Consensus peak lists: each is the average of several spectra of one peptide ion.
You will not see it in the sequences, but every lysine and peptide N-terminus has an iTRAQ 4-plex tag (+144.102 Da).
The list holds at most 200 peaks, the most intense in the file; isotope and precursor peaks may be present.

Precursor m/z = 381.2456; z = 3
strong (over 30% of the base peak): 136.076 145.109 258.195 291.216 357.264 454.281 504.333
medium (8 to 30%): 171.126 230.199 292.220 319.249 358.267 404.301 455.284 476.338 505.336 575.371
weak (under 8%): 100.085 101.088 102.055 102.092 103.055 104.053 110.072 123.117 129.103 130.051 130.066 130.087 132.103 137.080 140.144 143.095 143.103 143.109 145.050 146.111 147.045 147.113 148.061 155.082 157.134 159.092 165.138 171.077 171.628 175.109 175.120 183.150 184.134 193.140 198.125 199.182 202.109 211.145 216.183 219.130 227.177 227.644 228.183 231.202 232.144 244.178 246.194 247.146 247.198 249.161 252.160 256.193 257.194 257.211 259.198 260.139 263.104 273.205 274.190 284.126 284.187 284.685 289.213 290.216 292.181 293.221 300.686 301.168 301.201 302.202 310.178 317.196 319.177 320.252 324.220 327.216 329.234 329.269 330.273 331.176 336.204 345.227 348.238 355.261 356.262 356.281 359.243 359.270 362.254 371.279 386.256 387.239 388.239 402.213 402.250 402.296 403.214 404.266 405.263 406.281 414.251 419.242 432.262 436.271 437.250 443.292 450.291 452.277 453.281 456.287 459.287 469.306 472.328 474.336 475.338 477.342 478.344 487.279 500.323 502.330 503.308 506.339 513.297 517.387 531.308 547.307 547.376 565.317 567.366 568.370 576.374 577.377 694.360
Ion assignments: 291.216 [y1], 454.281 [y2], 136.076 [immonium Y], 145.109 [cleaved tag], 357.264 [b2], 258.195 [b1], 504.333 [b3], 476.338 [a3], 455.284 [y2 iso1], 230.199 [a1], 505.336 [b3 iso1], 292.220 [y1 iso1], 575.371 [b4], 358.267 [b2 iso1], 477.342 [a3 iso1], 137.080 [immonium Y iso1], 259.198 [b1 iso1], 329.269 [a2], 576.374 [b4 iso1], 567.366 [y3], 456.287 [y2 iso2], 506.339 [b3 iso2], 274.190 [y1-NH3], 146.111 [cleaved tag iso1], 231.202 [a1 iso1], 227.644 [y2^2], 547.376 [a4], 568.370 [y3 iso1], 284.187 [y3^2], 330.273 [a2 iso1], 436.271 [y2-H2O], 359.270 [b2 iso2], 478.344 [a3 iso2], 293.221 [y1 iso2], 577.377 [b4 iso2], 437.250 [y2-NH3], 219.130 [y2-NH3^2], 247.146 [internal VF], 273.205 [y1-H2O]
Candidate sequences:
  IVFAIYK [99%]
PTMs: only the fixed ones; Formula: C52[13C]6H92N10[15N]2O11; Theoretical neutral mass: 1140.7151 Da; Explained intensity: 73%; Bond coverage: 6 of 6; Order not shown by the fragments: none

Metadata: Sample source (organism): Plasmodium falciparum. The data were collected using HCD fragmentation.